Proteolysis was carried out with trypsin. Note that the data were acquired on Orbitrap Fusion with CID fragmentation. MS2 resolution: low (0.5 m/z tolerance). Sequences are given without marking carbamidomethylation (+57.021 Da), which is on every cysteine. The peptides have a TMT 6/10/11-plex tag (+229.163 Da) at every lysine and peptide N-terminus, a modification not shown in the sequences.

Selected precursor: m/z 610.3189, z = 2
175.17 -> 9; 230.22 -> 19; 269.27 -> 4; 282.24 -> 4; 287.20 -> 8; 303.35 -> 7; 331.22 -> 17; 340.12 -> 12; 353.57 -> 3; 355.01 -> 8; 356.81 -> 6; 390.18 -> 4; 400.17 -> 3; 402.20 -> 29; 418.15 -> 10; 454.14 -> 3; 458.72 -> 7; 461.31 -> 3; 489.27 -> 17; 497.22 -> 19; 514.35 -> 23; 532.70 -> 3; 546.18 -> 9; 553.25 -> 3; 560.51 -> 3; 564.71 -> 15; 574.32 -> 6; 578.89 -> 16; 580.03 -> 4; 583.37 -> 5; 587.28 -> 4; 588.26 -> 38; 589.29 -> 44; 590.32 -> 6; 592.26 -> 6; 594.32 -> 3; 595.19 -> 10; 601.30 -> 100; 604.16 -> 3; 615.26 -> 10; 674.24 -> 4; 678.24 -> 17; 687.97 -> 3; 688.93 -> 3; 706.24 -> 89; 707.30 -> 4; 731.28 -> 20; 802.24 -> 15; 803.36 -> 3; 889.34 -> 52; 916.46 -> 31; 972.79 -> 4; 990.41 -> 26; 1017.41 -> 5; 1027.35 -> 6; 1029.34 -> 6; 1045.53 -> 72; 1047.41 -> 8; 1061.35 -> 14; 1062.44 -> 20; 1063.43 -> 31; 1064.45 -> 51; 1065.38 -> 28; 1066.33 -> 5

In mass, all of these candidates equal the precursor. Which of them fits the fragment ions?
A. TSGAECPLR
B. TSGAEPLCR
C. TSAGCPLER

C
The b and y ion matches total 8 for A, 8 for B and 13 for C.

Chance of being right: 99%
Labelled peaks: 175.17 y1, 287.20 y2-NH3, 303.35 a1, 331.22 b1, 390.18 a2, 418.15 b2, 461.31 a3, 489.27 b3, 497.22 y4-NH3, 514.35 y4, 546.18 b4, 601.30 prec-H2O^2, 674.24 y5, 678.24 a5, 706.24 b5, 707.30 b5 13C, 731.28 y6, 802.24 y7, 889.34 y8, 916.46 b7, 1027.35 b8-H2O, 1045.53 b8